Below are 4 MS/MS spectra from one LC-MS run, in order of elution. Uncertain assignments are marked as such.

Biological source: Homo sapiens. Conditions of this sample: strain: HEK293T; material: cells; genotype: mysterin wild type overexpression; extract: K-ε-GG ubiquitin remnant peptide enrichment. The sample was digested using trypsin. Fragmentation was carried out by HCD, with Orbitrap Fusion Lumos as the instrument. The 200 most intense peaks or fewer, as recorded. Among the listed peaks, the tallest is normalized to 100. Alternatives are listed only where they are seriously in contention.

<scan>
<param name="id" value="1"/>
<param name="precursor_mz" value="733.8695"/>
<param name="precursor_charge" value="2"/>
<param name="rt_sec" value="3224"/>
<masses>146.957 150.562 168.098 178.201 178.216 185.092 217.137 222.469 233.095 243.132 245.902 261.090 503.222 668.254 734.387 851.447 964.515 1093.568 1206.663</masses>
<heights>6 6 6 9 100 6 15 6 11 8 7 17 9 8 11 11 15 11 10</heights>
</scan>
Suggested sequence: EMLELAK[+114.0429]NYNK - moderate, 80% or EMLELAKNYNK[+114.0429] - very weak, 10%
Positional isomers that this scan does not fully resolve.
Annotated peaks (best match):
| m/z | ion |
|---|---|
| 261.090 | b2 |
| 964.515 | y7 |
| 851.447 | y6 |
| 1093.568 | y8 |
| 233.095 | a2 |
| 1206.663 | y9 |
| 503.222 | b4 |

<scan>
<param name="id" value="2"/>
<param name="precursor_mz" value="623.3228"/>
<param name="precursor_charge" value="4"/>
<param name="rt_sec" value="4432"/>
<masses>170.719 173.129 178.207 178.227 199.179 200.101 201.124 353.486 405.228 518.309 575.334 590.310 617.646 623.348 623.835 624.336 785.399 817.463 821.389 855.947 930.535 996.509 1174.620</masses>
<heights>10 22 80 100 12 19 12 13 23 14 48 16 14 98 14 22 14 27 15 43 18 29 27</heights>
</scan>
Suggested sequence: GLDKVM[+15.9949]ETQAQVDELK[+114.0429]GIMVR - strong, 90%
Residues whose order the peaks leave open: G1-V12, D13-E14, M19-R21
Annotated peaks:
| m/z | ion |
|---|---|
| 575.334 | y5 |
| 817.463 | y6 |
| 1174.620 | y9 |
| 405.228 | y3 |
| 930.535 | y7 |
| 518.309 | y4 |

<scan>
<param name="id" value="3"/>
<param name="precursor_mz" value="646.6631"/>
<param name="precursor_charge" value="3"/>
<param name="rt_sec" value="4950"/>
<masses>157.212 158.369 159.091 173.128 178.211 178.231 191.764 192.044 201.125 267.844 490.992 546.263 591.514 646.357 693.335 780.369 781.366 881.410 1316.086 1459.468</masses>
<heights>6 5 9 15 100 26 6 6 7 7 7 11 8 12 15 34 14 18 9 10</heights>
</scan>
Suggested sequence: SIK[+114.0429]SILDWTSFNQER - strong, 90%
Residues whose order the peaks leave open: S1-I2, K3-W8, N12-R15
Annotated peaks:
| m/z | ion |
|---|---|
| 780.369 | y6 |
| 881.410 | y7 |
| 693.335 | y5 |
| 173.128 | a2 |
| 781.366 | y6 isotope |
| 546.263 | y4 |
| 159.091 | immonium W |
| 201.125 | b2 |

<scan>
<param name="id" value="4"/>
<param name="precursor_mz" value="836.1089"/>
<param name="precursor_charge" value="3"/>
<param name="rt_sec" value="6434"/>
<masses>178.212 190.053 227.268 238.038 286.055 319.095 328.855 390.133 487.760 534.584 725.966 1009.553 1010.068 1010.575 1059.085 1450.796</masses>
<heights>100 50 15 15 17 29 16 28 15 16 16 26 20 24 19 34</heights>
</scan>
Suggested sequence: [+42.0106]-M[+15.9949]EAVLNELVSVEDLLKFEK[+114.0429]K - very weak, 30% or [+42.0106]-M[+15.9949]EAVLNELVSVEDLLK[+114.0429]FEKK - very weak, 25%
Positional isomers that this scan does not fully resolve.
Annotated peaks (best match):
| m/z | ion |
|---|---|
| 190.053 | b1 |
| 319.095 | b2 |
| 390.133 | b3 |
| 1009.553 | y16++ |
| 1059.085 | y17++ |